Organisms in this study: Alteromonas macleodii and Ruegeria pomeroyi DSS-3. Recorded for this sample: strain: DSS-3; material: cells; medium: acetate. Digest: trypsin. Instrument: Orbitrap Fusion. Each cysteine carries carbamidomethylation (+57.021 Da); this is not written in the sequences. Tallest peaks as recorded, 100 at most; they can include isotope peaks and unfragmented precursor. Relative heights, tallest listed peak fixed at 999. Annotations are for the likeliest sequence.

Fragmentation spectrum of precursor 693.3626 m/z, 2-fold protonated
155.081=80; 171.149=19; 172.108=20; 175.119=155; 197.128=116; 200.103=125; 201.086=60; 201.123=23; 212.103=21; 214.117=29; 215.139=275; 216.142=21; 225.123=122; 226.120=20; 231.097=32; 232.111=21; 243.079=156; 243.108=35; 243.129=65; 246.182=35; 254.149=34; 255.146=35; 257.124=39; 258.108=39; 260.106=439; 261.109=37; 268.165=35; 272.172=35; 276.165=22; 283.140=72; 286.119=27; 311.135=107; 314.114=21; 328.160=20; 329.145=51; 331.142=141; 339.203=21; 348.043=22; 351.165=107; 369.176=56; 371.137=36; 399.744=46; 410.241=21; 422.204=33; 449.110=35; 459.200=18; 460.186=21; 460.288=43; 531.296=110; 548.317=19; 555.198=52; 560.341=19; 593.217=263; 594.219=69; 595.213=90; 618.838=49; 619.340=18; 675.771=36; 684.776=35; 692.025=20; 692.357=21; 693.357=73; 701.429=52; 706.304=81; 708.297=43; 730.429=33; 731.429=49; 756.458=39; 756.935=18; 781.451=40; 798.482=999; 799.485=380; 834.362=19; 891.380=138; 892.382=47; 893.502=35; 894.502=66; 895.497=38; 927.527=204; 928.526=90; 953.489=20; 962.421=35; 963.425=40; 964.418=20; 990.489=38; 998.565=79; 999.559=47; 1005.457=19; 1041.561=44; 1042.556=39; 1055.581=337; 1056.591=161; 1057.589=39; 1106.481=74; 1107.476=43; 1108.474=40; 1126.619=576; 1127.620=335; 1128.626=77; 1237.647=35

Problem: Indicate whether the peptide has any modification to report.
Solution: No, nothing to report.

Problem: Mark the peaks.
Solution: 175.119 [y1], 276.165 [y2], 460.288 [y4], 701.429 [y7], 798.482 [y8], 399.744 [y8^2], 927.527 [y9], 998.565 [y10], 1055.581 [y11], 1126.619 [y12], 260.106 [b2], 331.142 [b3], 459.200 [b5], 781.451 [y8-NH3], 1237.647 [y13-NH3], 618.838 [y13-H2O^2], 243.079 [b2-NH3], 314.114 [b3-NH3], 371.137 [b4-NH3], 232.111 [a2], 155.081 [internal PG], 172.108 [internal QA-CO], 197.128 [internal IT-H2O], 200.103 [internal QA], 201.086 [internal AE], 215.139 [internal IT], 257.124 [internal QAG], 258.108 [internal GAE], 268.165 [internal PGL], 328.160 [internal QAGA], 329.145 [internal AGAE], 339.203 [internal PGLA], 410.241 [internal PGLAA], 216.142 [internal IT+i], 261.109 [b2+i], 619.340 [y13-H2O^2+i], 799.485 [y8+i], 928.526 [y9+i], 1056.591 [y11+i], 1057.589 [y11+2i], 1127.620 [y12+i], 1128.626 [y12+2i]

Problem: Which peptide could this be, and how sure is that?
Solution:
- MQAGAEPGLAAITR, 99%